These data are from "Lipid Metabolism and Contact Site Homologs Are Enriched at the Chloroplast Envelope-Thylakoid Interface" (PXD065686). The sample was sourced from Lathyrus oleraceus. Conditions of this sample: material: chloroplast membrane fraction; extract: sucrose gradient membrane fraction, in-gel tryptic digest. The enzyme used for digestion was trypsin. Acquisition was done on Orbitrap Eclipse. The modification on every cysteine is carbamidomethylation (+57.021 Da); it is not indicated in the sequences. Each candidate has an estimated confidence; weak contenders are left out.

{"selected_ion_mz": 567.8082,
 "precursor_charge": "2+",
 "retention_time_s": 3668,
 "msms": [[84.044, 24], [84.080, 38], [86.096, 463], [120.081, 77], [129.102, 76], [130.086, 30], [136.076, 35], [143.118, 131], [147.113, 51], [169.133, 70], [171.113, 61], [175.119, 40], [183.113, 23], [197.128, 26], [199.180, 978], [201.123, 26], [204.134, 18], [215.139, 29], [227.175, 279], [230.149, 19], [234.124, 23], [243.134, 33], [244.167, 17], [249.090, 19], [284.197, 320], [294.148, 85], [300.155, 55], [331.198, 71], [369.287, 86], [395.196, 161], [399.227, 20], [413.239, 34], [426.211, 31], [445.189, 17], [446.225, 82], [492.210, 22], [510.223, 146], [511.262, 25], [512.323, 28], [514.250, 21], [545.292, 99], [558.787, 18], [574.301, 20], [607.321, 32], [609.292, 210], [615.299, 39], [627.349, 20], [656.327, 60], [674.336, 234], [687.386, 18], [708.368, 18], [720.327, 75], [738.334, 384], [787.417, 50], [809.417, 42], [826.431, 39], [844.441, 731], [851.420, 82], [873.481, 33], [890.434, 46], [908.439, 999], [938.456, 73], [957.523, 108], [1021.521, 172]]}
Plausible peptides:
1. ILGIEVDTM[Oxidation]K (prob. 99%)
Theoretical neutral mass: 1133.6002 Da; Mass error: +1.4 ppm; Share of listed intensity explained: 88%; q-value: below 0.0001; Protein match: ADP,ATP carrier protein (KIW84_077087, A0A9D4W1I7); Organism: Pisum sativum; Order not shown by the fragments: none
Peak identities:
  84.044 E-H2O immonium
  84.080 K-NH3 immonium
  86.096 L/I immonium
  129.102 y1-H2O
  130.086 y1-NH3
  143.118 int(LG-CO)
  147.113 y1
  171.113 int(LG)
  199.180 a2
  215.139 int(IE-CO)
  227.175 b2
  230.149 y2-CH4SO
  243.134 int(IE)
  249.090 int(TM[Oxidation])
  284.197 b3
  294.148 y2
  300.155 int(GIE)
  331.198 y3-CH4SO
  395.196 y3
  399.227 int(GIEV)
  413.239 int(LGIE)
  426.211 y7++
  446.225 y4-CH4SO
  492.210 y4-H2O
  510.223 y4
  511.262 y9++
  545.292 y5-CH4SO
  609.292 y5
  674.336 y6-CH4SO
  720.327 y6-H2O
  738.334 y6
  787.417 y7-CH4SO
  844.441 y8-CH4SO
  851.420 y7
  890.434 y8-H2O
  908.439 y8
  957.523 y9-CH4SO
  1021.521 y9